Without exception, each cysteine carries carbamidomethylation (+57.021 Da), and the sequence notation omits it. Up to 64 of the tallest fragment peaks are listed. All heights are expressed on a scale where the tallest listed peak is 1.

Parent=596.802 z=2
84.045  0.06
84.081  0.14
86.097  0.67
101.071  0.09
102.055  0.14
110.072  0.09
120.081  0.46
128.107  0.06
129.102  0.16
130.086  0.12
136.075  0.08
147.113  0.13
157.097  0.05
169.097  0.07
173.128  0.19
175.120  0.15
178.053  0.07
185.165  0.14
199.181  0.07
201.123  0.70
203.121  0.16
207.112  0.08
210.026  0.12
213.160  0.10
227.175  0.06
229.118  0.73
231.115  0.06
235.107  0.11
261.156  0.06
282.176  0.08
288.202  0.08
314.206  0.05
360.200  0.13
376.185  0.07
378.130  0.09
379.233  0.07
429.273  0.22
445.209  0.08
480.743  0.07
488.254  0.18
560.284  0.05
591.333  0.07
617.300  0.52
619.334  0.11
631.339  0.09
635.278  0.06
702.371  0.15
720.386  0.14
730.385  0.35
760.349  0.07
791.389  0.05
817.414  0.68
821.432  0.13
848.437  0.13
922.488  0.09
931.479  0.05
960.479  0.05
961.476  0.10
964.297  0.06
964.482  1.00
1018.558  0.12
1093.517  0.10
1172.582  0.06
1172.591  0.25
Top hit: VEFSIEQGQR - 99%
Elemental formula: C51H81N15O18
Monoisotopic mass: 1191.5884 Da
Bonds covered: 8 of 9
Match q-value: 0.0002
Precursor neutral mass: 1191.589 Da
Stretches of unproven order: G8-Q9
Ion assignments: 964.482 (y8); 229.118 (b2); 201.123 (a2); 817.414 (y7); 86.097 (immonium L/I); 617.300 (y5); 120.081 (immonium F); 730.385 (y6); 488.254 (y4); 175.120 (y1); 102.055 (immonium E); 360.200 (y3); 235.107 (int. FS); 1093.517 (y9); 101.071 (immonium Q); 207.112 (int. FS-28); 445.209 (b4-18); 376.185 (b3); 84.045 (immonium E-18)

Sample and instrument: Affinity-purification mass spectrometry was used to map physical interactions between 26 SARS-CoV-2 proteins, used as baits, and human host proteins in cultured human cells, to find druggable host factors. The proteins underwent trypsin digestion. Instrument of acquisition: Q Exactive Plus.